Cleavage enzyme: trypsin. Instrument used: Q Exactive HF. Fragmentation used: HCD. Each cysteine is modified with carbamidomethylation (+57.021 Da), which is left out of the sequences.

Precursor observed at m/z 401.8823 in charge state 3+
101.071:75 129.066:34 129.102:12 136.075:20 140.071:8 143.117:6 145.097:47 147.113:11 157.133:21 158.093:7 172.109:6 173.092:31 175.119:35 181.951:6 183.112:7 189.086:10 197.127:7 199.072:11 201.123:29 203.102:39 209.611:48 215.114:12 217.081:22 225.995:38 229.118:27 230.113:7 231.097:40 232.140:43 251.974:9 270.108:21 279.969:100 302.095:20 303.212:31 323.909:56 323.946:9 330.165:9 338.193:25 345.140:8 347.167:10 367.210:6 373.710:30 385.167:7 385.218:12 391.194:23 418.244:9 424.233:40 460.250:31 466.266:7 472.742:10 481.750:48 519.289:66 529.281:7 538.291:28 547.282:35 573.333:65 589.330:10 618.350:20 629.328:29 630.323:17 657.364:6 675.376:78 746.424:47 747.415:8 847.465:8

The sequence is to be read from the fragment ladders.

With a charge of 3+, the precursor at m/z 401.8823 amounts to 1202.625 Da as a neutral molecule.

y ladder, starting at 19.018 for water plus a proton, read from the C-terminus:
y1 147.113: +128.095 = K
y2 303.212: +156.099 = R
y3 418.244: +115.032 = D
y4 519.289: +101.045 = T
y5 618.350: +99.061 = V
y6 675.376: +57.026 = G
y7 746.424: +71.048 = A
y8 847.465: +101.041 = T
Step from the final y ion to the whole peptide (MH+): 356.17 = a gap, not read here

Combined: (356.17 Da)TAGVTDRK. These steps give only the mass of each gap.

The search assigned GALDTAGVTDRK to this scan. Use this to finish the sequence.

GALD weighs 356.170, for the gap of 356.17.
Whole peptide: calculated 1202.626 Da, measured 1202.625.

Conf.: high, 99%
Ions assigned:
y6: 675.376
a2: 101.071
y4: 519.289
y9(2+): 481.750
y7: 746.424
y8(2+): 424.233
b2: 129.066
y2: 303.212
y7(2+): 373.710
y10(2+): 538.291
y6(2+): 338.193
y5: 618.350
y1-H2O: 129.102
y1: 147.113
y9-H2O(2+): 472.742
internal LDT: 330.165
y3: 418.244
y8: 847.465
internal DTAG: 345.140
internal TAG: 230.113
y10-H2O(2+): 529.281
y6-H2O: 657.364